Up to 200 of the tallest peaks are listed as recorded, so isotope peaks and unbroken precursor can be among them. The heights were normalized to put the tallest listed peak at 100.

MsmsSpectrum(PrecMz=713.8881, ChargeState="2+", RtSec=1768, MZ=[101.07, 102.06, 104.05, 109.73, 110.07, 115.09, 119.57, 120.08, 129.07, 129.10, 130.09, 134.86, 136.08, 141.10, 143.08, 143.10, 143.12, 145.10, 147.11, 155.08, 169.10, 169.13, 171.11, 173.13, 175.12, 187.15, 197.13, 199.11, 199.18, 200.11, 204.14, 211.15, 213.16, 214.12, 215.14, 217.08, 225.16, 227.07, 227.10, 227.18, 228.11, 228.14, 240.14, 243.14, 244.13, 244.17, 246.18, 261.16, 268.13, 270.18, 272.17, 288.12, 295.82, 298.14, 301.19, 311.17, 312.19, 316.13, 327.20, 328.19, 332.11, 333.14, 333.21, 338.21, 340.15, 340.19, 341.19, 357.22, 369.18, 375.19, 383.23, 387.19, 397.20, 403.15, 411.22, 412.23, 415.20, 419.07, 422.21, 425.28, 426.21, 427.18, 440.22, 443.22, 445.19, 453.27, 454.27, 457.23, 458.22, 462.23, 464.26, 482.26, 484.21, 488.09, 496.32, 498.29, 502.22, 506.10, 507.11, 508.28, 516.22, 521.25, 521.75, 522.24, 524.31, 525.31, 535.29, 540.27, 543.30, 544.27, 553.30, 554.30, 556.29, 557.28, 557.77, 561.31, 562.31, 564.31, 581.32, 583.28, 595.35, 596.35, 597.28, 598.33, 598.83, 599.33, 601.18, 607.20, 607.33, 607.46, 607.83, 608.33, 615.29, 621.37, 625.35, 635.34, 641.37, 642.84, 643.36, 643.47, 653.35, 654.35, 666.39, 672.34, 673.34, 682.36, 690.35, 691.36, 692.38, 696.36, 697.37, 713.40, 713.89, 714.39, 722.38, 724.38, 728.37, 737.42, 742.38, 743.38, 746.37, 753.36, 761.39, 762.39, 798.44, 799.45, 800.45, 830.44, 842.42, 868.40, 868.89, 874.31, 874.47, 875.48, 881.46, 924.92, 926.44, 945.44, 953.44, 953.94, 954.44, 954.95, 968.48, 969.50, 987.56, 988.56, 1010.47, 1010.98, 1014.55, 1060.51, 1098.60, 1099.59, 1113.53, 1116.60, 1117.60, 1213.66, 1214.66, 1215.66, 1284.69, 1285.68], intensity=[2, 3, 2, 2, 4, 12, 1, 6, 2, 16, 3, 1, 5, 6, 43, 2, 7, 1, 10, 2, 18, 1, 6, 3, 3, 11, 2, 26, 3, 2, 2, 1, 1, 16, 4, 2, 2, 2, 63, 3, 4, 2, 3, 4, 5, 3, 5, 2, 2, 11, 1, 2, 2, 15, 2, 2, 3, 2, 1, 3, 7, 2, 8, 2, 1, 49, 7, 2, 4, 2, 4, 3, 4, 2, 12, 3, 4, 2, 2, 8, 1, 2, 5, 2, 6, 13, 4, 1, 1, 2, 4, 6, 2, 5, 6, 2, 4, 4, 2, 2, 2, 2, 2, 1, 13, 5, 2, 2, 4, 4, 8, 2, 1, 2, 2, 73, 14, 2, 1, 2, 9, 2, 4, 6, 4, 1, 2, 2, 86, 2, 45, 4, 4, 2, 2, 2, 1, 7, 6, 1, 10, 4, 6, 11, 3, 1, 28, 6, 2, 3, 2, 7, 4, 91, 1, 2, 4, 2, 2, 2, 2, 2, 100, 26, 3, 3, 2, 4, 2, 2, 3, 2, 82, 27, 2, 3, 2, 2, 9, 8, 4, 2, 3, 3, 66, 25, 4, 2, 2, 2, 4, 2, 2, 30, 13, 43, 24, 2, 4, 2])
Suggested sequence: AAAPELLAEPMSVK
Estimated probability: 0.99
Molecular formula: C63H107N15O20S
Calculated mass: 1425.7538 Da
Cleavages seen: 12 of 13
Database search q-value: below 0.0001
Source protein: Antibiotic biosynthesis monooxygenase (C3Y92_04855, A0A4P6HHV5)
Protein positions: 80-93
Precursor neutral mass: 1425.762 Da
Stretches of unproven order: none
Annotation: 102.06 = immonium E; 104.05 = immonium M; 115.09 = a2; 129.10 = y1-H2O; 130.09 = y1-NH3; 141.10 = AP-CO internal; 143.08 = b2; 147.11 = y1; 169.10 = AP internal; 199.11 = PE-CO internal; 199.18 = LL-CO internal; 200.11 = PE-CO internal isotope; 214.12 = b3; 215.14 = EL-CO internal; 227.10 = PE internal; 227.18 = LL internal; 228.11 = PE internal isotope; 240.14 = AAP internal; 243.14 = EL internal; 246.18 = y2; 298.14 = APE internal; 311.17 = b4; 316.13 = PMS internal; 333.21 = y3; 340.19 = PEL internal; 341.19 = PEL internal isotope; 369.18 = AAPE internal; 411.22 = APEL internal; 412.23 = APEL internal isotope; 415.20 = PMSV internal; 422.21 = b5-H2O; 440.22 = b5; 453.27 = PELL internal; 454.27 = PELL internal isotope; 464.26 = y4; 524.31 = PELLA internal; 525.31 = a6; 535.29 = b6-H2O; 543.30 = y5-H2O; 553.30 = b6; 554.30 = b6 isotope; 561.31 = y5; 562.31 = y5 isotope; 598.33 = y11-H2O++; 607.33 = y11++; 607.83 = y11++ isotope; 608.33 = y11++ 2nd isotope; 642.84 = y12++; 653.35 = PELLAE internal; 654.35 = PELLAE internal isotope; 666.39 = b7; 672.34 = y6-H2O; 690.35 = y6; 691.36 = y6 isotope; 713.89 = precursor++; 737.42 = b8; 743.38 = y7-H2O; 761.39 = y7; 762.39 = y7 isotope; 874.47 = y8; 875.48 = y8 isotope; 987.56 = y9; 988.56 = y9 isotope; 1098.60 = y10-H2O; 1099.59 = y10-H2O isotope; 1116.60 = y10; 1117.60 = y10 isotope; 1213.66 = y11; 1214.66 = y11 isotope; 1215.66 = y11 2nd isotope; 1284.69 = y12

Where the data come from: Sample details: material: cells; genotype: wild type; treatment: electron donor: methanol; dose: 20 mM; medium: sulfate basal medium with cobalt and vitamin B12; time: mid-exponential phase. The peptides result from digestion with trypsin. Mass spectrometer Orbitrap Exploris 480, fragmentation HCD.